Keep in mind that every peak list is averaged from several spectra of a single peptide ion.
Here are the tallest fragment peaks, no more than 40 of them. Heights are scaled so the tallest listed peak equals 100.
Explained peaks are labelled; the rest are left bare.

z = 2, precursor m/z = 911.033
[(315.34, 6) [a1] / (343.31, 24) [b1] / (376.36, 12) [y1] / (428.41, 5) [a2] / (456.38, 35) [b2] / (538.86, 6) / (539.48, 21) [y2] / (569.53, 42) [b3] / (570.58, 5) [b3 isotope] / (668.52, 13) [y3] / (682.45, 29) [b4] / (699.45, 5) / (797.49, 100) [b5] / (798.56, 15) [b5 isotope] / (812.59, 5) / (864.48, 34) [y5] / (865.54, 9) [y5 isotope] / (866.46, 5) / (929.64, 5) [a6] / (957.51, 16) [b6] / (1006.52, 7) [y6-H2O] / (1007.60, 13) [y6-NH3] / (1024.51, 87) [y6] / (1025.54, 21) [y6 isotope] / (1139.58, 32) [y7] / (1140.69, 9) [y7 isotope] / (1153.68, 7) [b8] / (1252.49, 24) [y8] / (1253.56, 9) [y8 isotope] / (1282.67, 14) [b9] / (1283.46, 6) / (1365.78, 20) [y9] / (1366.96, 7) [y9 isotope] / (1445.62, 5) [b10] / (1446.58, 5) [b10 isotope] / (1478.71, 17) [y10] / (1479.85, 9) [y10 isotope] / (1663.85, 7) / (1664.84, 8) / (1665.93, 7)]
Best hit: (tmt)-IILLDC(cam)PVEYK(tmt)
Confidence: 99%
Elemental formula: C79[13C]8H143N15[15N]2O22S; Intensity explained: 93%; Cleavages seen: 9 of 10; Stretches of unproven order: P7-V8

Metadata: Taxonomy: Zea mays. Method used for fragmentation: CID. Expect fragment mass errors of up to 0.5 m/z.